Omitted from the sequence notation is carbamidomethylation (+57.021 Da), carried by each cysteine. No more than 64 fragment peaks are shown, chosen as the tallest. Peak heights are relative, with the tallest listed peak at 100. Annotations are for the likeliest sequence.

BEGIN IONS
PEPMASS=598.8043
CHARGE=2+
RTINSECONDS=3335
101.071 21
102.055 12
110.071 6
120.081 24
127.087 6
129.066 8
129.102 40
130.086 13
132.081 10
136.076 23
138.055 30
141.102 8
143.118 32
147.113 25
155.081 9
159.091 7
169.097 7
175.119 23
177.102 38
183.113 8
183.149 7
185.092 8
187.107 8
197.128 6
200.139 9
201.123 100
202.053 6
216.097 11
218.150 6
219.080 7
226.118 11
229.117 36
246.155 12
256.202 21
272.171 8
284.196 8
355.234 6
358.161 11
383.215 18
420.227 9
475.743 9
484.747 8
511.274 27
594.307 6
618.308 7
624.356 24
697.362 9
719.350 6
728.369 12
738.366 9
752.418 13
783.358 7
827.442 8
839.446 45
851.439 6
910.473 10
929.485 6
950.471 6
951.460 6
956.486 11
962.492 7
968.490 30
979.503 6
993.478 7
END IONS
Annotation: immonium Q at 101.07, immonium E at 102.06, immonium H at 110.07, y(1) at 175.12, a(2) at 201.12, internal SQ at 216.10, b(2) at 229.12, y(2) at 246.16, b(3) at 358.16, y(3) at 383.22, y(7) 2+ at 420.23, y(8)-H2O 2+ at 475.74, y(8) 2+ at 484.75, y(4) at 511.27, y(5) at 624.36, y(6) at 752.42, y(7) at 839.45, y(8)-H2O at 950.47, b(8) at 951.46, y(8) at 968.49
Peptide: DLESQLQHAR
Assignment confidence: confident, 99%
Elemental formula: C49H81N17O18 | Monoisotopic mass: 1195.5945 Da | Bond coverage: 8 of 9 | Protein: Uncharacterized protein (D9Q98_004762, A0A9D4YXR7) | Location: 149-158 | Taxon: Chlorella vulgaris | Order not fixed by the main ion series: D1-L2

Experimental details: The sample derives from Chlorella vulgaris. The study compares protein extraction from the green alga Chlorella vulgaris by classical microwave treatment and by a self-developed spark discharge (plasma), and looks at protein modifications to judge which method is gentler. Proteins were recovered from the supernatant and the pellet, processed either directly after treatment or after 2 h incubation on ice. Proteolysis: trypsin. The mass spectrometer used was Q Exactive, with HCD as the fragmentation method.